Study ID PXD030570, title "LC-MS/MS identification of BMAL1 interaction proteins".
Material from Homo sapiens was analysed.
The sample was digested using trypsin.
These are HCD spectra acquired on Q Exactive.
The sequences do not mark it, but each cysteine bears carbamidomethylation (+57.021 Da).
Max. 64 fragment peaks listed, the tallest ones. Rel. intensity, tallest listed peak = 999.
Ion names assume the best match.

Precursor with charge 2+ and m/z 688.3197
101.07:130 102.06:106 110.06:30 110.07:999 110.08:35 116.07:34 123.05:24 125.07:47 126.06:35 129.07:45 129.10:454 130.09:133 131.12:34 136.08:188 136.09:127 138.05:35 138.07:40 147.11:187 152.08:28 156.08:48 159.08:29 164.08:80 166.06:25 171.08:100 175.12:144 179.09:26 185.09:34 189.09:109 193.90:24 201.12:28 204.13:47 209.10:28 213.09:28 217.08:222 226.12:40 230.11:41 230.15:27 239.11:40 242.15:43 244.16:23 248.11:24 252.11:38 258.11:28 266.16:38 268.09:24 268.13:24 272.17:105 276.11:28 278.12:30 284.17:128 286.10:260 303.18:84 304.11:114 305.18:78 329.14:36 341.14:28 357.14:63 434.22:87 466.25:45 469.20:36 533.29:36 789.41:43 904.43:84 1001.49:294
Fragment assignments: 147.11 is y1 | 204.13 is y2 | 305.18 is y3 | 434.22 is y4 | 533.29 is y5 | 789.41 is y7 | 904.43 is y8 | 1001.49 is y9 | 217.08 is b2 | 304.11 is b3 | 129.10 is y1-H2O | 130.09 is y1-NH3 | 286.10 is b3-H2O | 357.14 is b4-H2O | 189.09 is a2 | 341.14 is internal PDQ | 469.20 is internal PDQQ | 101.07 is imm Q | 102.06 is imm E
Match: TDSAPDQQVETGK
Assignment confidence: firm
Modified residues: none
Formula: C55H90N16O25
Calculated monoisotopic mass: 1374.6263 Da
Precursor mass error: -1.1 ppm
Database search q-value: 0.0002
Protein: Rho GTPase-activating protein 21 (ARHGAP21, Q5T5U3)
Species: Homo sapiens
Precursor neutral mass: 1374.625 Da
Order taken from the database: T1-D2